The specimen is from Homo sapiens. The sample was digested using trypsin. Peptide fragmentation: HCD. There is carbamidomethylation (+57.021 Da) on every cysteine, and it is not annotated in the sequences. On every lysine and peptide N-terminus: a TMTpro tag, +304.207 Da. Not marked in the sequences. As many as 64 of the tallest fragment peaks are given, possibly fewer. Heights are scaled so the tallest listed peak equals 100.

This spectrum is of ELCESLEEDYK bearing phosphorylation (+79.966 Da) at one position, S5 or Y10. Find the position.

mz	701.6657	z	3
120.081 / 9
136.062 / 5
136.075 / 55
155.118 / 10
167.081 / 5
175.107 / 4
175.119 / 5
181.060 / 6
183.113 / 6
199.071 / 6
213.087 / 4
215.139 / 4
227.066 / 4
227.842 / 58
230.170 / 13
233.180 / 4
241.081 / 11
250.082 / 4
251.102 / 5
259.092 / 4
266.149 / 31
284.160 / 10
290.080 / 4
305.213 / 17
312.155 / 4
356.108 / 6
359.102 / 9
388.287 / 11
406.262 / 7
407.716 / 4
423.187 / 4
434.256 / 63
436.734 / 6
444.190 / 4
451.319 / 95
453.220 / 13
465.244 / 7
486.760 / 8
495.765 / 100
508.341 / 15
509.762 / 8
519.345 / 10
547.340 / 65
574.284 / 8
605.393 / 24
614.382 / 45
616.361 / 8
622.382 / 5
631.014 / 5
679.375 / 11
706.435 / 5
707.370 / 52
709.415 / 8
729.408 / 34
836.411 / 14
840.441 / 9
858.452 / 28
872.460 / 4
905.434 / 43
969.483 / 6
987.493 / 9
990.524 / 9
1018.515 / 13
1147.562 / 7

The assignment to S5 agrees with y2+ at 614.382, y3+ at 729.408 and y4+ at 858.452, while the assignment to Y10 does not. The residue carrying it is S5: ELCES[+79.9663]LEEDYK.

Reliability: 99%
Ion assignments: immonium Y 136.075, int EE-H2O 241.081, int EE 259.092, int CE 290.080, tag ion 305.213, a1+ 406.262, b1+ 434.256, y1+ 451.319, a2+ 519.345, b2+ 547.340, y2+ 614.382, a3+ 679.375, b3+ 707.370, y3+ 729.408, b4+ 836.411, y4-H2O+ 840.441, y4+ 858.452, b5-H3PO4+ 905.434, y5-H2O+ 969.483, y5+ 987.493, b6-H3PO4+ 1018.515, b7-H3PO4+ 1147.562